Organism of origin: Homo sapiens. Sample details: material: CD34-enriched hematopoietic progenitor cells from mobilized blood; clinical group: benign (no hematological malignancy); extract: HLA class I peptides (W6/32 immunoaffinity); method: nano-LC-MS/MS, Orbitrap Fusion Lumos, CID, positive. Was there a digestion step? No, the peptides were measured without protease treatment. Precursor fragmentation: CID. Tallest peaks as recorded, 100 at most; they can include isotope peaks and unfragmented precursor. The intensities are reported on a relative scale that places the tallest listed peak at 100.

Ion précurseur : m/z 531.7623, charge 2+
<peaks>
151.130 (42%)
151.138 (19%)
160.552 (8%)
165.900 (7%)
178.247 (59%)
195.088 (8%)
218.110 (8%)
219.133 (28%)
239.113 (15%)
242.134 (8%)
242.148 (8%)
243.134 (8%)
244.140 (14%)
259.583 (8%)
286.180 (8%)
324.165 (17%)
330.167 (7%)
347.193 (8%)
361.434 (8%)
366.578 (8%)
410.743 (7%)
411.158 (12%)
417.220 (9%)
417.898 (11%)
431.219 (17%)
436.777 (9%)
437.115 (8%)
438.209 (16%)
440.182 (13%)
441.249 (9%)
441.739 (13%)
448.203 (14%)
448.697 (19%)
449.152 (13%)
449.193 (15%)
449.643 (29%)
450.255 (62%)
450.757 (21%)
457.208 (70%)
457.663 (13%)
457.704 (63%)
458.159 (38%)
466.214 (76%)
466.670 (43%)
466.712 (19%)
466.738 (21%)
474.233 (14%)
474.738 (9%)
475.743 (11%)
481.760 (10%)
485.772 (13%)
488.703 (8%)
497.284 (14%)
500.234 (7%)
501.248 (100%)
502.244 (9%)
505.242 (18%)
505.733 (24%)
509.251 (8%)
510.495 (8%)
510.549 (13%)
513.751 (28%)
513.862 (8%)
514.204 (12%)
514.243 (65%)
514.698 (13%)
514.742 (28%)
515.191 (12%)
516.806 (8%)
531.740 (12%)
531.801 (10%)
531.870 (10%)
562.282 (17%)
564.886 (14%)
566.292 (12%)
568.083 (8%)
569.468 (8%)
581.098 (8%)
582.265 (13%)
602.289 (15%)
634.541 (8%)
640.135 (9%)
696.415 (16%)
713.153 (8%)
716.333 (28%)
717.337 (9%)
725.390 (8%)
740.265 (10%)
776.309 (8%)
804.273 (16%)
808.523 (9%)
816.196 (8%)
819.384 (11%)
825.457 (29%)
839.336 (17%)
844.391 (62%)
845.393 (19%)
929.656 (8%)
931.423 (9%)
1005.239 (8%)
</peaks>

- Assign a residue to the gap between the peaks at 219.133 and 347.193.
  The difference is 128.060, which corresponds to glutamine (Q), residue mass 128.059.

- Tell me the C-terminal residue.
  Leucine or isoleucine (L/I).

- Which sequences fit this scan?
  SREQTNQSL
Assignment confidence: near certain

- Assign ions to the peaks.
  y2 219.133; b2 244.140; y3-NH3 330.167; y3 347.193; b8-H2O 2+ 457.208; b8-NH3 2+ 457.704; b8 2+ 466.214; b8 2+ isotope 466.712; y5 562.282; b5 602.289; b6 716.333; b6 isotope 717.337; y7 819.384; b7 844.391; b7 isotope 845.393; b8 931.423

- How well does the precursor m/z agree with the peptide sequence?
  Taking 531.7624 as the calculated m/z, the error equals -0.1 ppm.

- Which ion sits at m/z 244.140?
  At m/z 244.140 the ion is b2, which denotes the first 2 residues (SR), charge 1+.